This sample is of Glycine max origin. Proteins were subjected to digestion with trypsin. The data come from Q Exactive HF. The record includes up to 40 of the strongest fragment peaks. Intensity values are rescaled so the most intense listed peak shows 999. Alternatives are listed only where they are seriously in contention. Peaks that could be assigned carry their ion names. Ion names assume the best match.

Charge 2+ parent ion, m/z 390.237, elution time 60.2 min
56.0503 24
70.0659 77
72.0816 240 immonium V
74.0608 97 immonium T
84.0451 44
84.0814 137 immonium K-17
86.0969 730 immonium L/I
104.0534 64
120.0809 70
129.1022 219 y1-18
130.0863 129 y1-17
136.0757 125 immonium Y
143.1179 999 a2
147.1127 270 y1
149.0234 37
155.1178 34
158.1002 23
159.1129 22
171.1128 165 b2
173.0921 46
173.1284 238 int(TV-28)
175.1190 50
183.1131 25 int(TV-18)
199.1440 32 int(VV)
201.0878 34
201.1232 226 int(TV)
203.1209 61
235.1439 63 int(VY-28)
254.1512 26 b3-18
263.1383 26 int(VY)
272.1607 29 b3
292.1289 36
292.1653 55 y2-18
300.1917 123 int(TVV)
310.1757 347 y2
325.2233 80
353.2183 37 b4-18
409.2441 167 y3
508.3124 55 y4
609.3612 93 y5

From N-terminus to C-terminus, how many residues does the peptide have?
7 residues in total.

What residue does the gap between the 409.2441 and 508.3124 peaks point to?
gap=99.0683; residue=valine (V); residue mass=99.0684

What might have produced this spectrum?
GLTVVYK (prob. 99%)

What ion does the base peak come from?
Ion a2 is the peak at m/z 143.1179: the first 2 residues (GL), charge 1+, minus CO.